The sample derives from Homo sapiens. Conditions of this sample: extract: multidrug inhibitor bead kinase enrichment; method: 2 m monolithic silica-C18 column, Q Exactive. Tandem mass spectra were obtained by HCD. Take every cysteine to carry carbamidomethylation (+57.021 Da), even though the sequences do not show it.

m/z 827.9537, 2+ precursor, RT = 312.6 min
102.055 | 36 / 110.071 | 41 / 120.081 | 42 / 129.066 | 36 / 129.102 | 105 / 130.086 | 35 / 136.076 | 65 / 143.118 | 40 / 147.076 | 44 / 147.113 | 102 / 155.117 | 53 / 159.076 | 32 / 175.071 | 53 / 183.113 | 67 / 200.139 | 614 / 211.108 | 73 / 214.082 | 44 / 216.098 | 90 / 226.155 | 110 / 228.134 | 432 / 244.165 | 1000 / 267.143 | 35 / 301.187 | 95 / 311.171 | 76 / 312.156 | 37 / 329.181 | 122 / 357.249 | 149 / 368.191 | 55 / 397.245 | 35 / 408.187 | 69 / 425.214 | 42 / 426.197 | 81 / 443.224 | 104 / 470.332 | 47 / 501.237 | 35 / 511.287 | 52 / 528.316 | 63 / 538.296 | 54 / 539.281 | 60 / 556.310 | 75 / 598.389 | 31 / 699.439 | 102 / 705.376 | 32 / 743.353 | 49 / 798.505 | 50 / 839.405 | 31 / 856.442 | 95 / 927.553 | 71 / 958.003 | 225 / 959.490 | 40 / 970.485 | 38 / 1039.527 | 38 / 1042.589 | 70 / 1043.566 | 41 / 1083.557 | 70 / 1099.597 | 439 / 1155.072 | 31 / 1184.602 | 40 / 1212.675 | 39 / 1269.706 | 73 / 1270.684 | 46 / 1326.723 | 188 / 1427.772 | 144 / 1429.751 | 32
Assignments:
ion	m/z
y1 +K	147.113
y2 +P	244.165
y3 +I	357.249
y4 +L	470.332
y5 +Q	598.389
y6 +T	699.439
y7 +V	798.505
y8 +E	927.553
y10 +GD	1099.597
y11 +I	1212.675
y12 +G	1269.706
y13 +G	1326.723
y14 +T	1427.772
b2 +NL	228.134
b3 +T	329.181
b5 +GG	443.224
b6 +I	556.310
y1-H2O	129.102
y1-NH3	130.086
y2-H2O	226.155
b2-NH3	211.108
b3-H2O	311.171
b3-NH3	312.156
b4-H2O	368.191
b5-H2O	425.214
b5-NH3	426.197
b6-H2O	538.296
b6-NH3	539.281
a2	200.139
a3	301.187
a6	528.316
int. TG	159.076
int. TGG	216.098
imm E	102.055
Putative peptide: NLTGGIGDEVTQLIPK, secure, 99%
Mods: none | Chemical formula: C72H123N19O25 | Theoretical neutral mass: 1653.8938 Da | Precursor mass error: -0.5 ppm | Intensity explained: 75% | From protein: Target of rapamycin complex subunit LST8 (MLST8, Q9BVC4) | Precursor neutral mass: 1653.893 Da